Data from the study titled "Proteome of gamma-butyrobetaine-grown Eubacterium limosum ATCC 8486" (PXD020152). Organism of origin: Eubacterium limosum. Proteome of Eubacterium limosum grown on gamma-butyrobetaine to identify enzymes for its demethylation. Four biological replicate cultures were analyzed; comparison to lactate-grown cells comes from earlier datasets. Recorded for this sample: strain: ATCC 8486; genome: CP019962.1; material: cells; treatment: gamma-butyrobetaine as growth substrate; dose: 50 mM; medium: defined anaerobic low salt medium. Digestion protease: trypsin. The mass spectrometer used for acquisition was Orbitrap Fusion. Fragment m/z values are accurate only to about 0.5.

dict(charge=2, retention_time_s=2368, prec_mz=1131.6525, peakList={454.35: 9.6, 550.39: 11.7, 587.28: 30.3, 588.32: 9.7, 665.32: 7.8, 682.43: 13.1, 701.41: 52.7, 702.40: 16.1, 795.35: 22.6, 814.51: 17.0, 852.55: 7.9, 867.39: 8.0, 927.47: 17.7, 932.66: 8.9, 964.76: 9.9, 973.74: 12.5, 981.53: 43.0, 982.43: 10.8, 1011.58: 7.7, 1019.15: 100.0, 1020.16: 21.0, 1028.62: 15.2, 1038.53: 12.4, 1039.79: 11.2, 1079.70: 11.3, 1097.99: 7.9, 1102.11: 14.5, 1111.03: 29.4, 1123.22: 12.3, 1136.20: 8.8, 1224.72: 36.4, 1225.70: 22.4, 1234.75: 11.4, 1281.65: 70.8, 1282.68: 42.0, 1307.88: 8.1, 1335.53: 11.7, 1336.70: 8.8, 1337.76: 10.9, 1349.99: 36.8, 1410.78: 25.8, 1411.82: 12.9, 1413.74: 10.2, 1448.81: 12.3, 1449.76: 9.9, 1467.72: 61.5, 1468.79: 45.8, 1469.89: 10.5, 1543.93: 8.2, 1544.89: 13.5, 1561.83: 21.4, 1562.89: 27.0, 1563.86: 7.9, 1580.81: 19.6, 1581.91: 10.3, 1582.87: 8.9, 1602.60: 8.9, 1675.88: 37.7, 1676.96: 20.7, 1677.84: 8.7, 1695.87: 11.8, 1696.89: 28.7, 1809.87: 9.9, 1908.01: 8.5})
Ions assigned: 454.35 b4; 550.39 b5-NH3; 587.28 y5; 588.32 y5 isotope; 665.32 b6-NH3; 682.43 b6; 701.41 y6; 702.40 y6 isotope; 795.35 b7; 814.51 y7; 852.55 b8; 927.47 y8; 981.53 b9; 982.43 b9 isotope; 1011.58 y9-NH3; 1028.62 y9; 1038.53 b10; 1224.72 y11; 1225.70 y11 isotope; 1234.75 b12; 1281.65 y12; 1282.68 y12 isotope; 1410.78 y13; 1411.82 y13 isotope; 1448.81 b14; 1467.72 y14; 1468.79 y14 isotope; 1543.93 b15-H2O; 1544.89 b15-NH3; 1561.83 b15; 1562.89 y15-H2O; 1580.81 y15; 1581.91 y15 isotope; 1675.88 b16; 1676.96 b16 isotope; 1695.87 y16; 1908.01 y18
Match: QLIVIDIGEGPVTLINPEITK
Assignment confidence: 99%
Elemental formula: C103H176N24O32
Calculated mass: 2261.2882 Da
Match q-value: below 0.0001
Precursor neutral mass: 2261.290 Da